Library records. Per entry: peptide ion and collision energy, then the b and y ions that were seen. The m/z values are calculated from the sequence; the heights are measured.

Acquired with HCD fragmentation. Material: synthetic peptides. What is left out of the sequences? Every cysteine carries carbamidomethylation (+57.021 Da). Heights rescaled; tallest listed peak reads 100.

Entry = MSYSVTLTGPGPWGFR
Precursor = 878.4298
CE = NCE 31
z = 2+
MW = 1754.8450
# Ion m/z	Height	Annotation
175.119	11	y_1+
219.080	8	b_2+
379.209	8	y_3+
469.175	4	b_4+
662.341	5	y_5+
816.415	35	y_7+
873.437	67	y_8+
974.484	80	y_9+
1087.568	42	y_10+
1188.616	100	y_11+
1287.684	20	y_12+
1374.716	23	y_13+
1537.780	4	y_14+

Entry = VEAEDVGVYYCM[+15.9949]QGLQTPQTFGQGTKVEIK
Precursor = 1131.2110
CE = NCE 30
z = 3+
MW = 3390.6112
# Ion m/z	Height	Annotation
147.113	13	y_1+
229.118	100	b_2+
260.197	17	y_2+
300.155	38	b_3+
389.239	16	y_3+
429.198	14	b_4+
480.280	5	y_9++
488.308	15	y_4+
544.225	51	b_5+
604.338	4	y_11++
616.403	12	y_5+
643.293	11	b_6+
700.315	21	b_7+
716.893	45	y_13++
767.417	16	y_14++
774.472	24	y_7+
799.383	15	b_8+
902.531	3	y_8+
916.499	8	y_17++
959.552	38	y_9+
962.447	6	b_9+
980.529	5	y_18++
1054.046	9	y_19++
1106.620	19	y_10+
1134.062	20	y_20++
1207.668	18	y_11+
1215.593	25	y_21++
1297.125	50	y_22++
1335.727	4	y_12+
1346.659	7	y_23++
1375.170	46	y_24++
1424.704	7	y_25++
1432.779	86	y_13+
1482.218	8	y_26++
1533.827	27	y_14+
1582.257	6	y_28++
1661.886	15	y_15+
1831.991	8	y_17+

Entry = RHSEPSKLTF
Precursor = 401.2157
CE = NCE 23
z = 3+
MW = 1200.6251
# Ion m/z	Height	Annotation
147.587	6	b_2++
166.086	21	y_1+
191.103	12	b_3++
255.625	100	b_4++
267.134	10	y_2+
294.167	22	b_2+
304.151	7	b_5++
346.703	93	y_6++
380.218	3	y_3+
381.199	12	b_3+
411.714	6	b_7++
468.257	10	b_8++
508.313	4	y_4+
510.242	52	b_4+
518.780	17	b_9++
595.345	11	y_5+
692.398	72	y_6+
821.440	1	y_7+
822.422	2	b_7+

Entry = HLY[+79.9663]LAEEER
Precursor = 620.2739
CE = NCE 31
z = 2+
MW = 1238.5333
# Ion m/z	Height	Annotation
175.119	32	y_1+
251.150	58	b_2+
304.162	35	y_2+
433.204	12	y_3+
494.180	18	b_3+
551.744	11	y_8++
562.247	12	y_4+
607.264	6	b_4+
633.284	16	y_5+
678.301	11	b_5+
746.368	26	y_6+
807.344	10	b_6+
936.386	15	b_7+
989.398	100	y_7+
1065.429	3	b_8+
1102.482	63	y_8+

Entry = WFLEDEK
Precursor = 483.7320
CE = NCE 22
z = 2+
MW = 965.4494
# Ion m/z	Height	Annotation
147.113	5	y_1+
276.155	28	y_2+
334.155	29	b_2+
391.182	6	y_3+
447.239	4	b_3+
520.225	16	y_4+
633.309	100	y_5+
691.309	6	b_5+
780.377	47	y_6+

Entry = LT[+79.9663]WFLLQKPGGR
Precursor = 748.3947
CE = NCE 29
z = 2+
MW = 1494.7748
# Ion m/z	Height	Annotation
175.119	6	y_1+
295.105	3	b_2+
378.230	3	y_7++
386.215	100	y_4+
434.772	9	y_8++
481.185	3	b_3+
508.306	15	y_9++
514.310	61	y_5+
601.346	54	y_10++
628.253	6	b_4+
642.368	77	y_6+
755.452	82	y_7+
868.536	63	y_8+
1015.605	54	y_9+
1201.684	9	y_10+

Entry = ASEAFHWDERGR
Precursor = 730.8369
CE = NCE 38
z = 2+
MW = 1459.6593
# Ion m/z	Height	Annotation
159.076	41	b_2+
175.119	49	y_1+
232.140	48	y_2+
288.119	100	b_3+
359.156	60	b_4+
388.242	31	y_3+
409.699	8	y_6++
478.228	73	y_7++
517.284	77	y_4+
551.763	36	y_8++
587.281	70	y_9++
632.311	25	y_5+
643.283	58	b_6+
695.318	22	y_11++
818.390	33	y_6+
829.363	18	b_7+
944.390	30	b_8+
955.449	16	y_7+
1229.533	7	b_10+

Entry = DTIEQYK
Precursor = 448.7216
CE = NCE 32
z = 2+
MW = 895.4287
# Ion m/z	Height	Annotation
147.113	27	y_1+
217.082	39	b_2+
310.176	51	y_2+
330.166	1	b_3+
340.684	4	y_5++
438.235	21	y_3+
567.277	100	y_4+
680.361	83	y_5+
781.409	14	y_6+

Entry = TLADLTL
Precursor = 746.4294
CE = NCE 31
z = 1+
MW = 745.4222
# Ion m/z	Height	Annotation
215.139	91	b_2+
233.150	24	y_2+
286.176	16	b_3+
346.234	4	y_3+
401.203	100	b_4+
514.287	23	b_5+
615.335	8	b_6+